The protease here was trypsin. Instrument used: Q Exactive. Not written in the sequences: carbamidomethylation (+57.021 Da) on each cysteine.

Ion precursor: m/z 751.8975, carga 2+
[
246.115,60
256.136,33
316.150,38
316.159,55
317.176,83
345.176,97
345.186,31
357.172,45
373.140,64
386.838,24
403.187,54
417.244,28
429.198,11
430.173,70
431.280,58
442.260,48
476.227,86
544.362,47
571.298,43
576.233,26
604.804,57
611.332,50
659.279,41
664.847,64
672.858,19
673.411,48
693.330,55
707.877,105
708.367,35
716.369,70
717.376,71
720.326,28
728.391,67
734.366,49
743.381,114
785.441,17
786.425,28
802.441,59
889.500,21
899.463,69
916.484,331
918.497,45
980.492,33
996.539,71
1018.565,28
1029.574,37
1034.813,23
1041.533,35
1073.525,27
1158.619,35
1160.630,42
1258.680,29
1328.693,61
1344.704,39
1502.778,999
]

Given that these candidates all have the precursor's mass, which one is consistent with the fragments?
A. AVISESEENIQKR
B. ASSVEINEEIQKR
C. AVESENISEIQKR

B, peptide ASSVEINEEIQKR.

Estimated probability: 99%
Assignments:
916.484: y(7)
743.381: precursor-NH3++
707.877: y(12)-NH3++
345.176: b(4)
716.369: y(12)++
899.463: y(7)-NH3
373.140: internal-NEE
664.847: b(12)++
1328.693: b(12)
802.441: y(6)
431.280: y(3)
403.187: internal-SSVE
673.411: y(5)
544.362: y(4)
571.298: y(9)-NH3++
1344.704: y(11)
316.150: internal-SVE
1029.574: y(8)
1158.619: y(9)
672.858: y(11)++